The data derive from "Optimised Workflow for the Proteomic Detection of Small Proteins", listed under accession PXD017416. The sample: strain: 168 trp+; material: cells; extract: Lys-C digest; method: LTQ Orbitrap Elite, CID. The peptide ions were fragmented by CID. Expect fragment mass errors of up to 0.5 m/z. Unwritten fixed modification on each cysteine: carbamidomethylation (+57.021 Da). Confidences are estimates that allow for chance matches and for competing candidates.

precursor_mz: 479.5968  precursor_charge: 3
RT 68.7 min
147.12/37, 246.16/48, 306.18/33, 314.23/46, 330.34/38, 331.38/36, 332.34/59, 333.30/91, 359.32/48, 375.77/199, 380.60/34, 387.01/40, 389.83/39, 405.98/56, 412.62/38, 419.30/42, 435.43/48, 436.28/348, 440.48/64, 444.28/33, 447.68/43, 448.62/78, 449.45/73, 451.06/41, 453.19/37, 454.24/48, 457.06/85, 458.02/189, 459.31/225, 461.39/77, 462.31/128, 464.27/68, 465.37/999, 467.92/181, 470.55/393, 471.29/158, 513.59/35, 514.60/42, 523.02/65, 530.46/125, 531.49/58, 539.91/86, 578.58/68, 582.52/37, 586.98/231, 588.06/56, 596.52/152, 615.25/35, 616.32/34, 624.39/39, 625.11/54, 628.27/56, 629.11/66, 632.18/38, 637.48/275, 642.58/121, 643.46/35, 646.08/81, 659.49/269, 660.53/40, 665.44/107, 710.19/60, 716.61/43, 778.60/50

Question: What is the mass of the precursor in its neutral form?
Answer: The value is 1435.769 Da, the product of (m/z − 1.00728) and 3.

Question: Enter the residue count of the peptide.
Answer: 11 amino acid residues.

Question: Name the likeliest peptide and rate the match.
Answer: YTREDIEK(+43.01)LVK
How sure: 90%

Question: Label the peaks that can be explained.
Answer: 147.12 y1; 246.16 y2; 330.34 y5(2+); 333.30 b5(2+); 359.32 y3; 387.01 y6(2+); 530.46 y4; 531.49 y4 13C; 539.91 b8(2+); 586.98 y9(2+); 596.52 b9(2+); 646.08 b10(2+); 659.49 y5; 660.53 y5 13C; 665.44 b5